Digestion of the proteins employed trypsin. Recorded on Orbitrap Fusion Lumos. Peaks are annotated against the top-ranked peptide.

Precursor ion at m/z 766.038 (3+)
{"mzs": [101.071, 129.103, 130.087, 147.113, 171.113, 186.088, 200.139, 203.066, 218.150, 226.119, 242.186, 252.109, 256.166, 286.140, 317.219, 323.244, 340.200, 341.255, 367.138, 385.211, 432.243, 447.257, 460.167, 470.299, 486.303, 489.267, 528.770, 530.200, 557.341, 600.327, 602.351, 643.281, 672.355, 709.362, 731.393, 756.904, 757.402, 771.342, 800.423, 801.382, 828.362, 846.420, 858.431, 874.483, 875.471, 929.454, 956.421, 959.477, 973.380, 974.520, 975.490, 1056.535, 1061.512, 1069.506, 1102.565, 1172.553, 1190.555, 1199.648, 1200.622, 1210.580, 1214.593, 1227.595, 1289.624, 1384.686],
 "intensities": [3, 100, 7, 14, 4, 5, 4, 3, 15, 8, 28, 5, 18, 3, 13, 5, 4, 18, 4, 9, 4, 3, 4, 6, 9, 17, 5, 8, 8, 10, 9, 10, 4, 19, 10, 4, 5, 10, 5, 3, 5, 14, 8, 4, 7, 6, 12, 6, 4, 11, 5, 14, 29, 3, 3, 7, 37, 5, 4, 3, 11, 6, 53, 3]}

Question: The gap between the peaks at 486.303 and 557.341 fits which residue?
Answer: The two peaks differ by 71.038; this matches alanine (A), residue mass 71.037.

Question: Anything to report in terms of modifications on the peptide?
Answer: None.

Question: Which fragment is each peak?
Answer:
147.113 → y1 +K
486.303 → y4 +PNK
557.341 → y5 +A
858.431 → y8 +GED
959.477 → y9 +T
1056.535 → y10 +P
528.770 → y10^2+
1227.595 → y12 +GN
252.109 → b2 +NH
367.138 → b3 +D
530.200 → b4 +Y
643.281 → b5 +L
771.342 → b6 +Q
828.362 → b7 +G
956.421 → b8 +Q
1069.506 → b9 +I
129.103 → y1-18
130.087 → y1-17
1210.580 → y12-17
340.200 → int(PNK)
101.071 → imm Q

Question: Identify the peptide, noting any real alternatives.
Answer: NHDYLQGQIGNPTGEDAPNKK
Probability: 99%
Other contenders: none in contention
Further peaks fit a co-eluting peptide: IKVESQDEIGDVAK, charge 2, m/z 765.91; its peaks: y2 218.150, b2 242.186, y3 317.219, b3 341.255, y4 432.243, b4 470.299, y5 489.267, y6 602.351, y7 731.393, y8 846.420, b8 929.454, y10 1061.512, y11 1190.555, b11 1214.593, y12 1289.624, b13 1384.686